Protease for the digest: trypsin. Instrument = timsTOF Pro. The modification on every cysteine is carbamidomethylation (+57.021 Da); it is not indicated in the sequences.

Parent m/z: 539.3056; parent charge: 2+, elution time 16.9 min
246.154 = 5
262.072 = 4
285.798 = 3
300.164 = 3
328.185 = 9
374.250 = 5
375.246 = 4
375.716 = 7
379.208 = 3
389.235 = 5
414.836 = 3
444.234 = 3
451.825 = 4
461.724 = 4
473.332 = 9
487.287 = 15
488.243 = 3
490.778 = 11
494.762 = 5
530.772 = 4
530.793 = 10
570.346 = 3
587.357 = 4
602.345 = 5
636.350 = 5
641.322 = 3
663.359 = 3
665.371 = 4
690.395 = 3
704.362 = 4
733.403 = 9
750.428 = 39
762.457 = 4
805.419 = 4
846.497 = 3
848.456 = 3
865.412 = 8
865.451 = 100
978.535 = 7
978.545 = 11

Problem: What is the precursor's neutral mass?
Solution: 1076.597 Da = 2 × (m/z − 1.00728).

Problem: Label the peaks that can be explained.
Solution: y2 (246.15), b3 (328.19), y3 (374.25), y6²⁺ (375.72), p-NH3²⁺ (530.79), y5 (587.36), b6 (704.36), y6-NH3 (733.40), y6 (750.43), y7 (865.45), y8 (978.54)

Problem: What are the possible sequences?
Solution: {"VIDYNVKAR": "confident"}

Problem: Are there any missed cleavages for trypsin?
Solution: 1, on the C-terminal side of K7.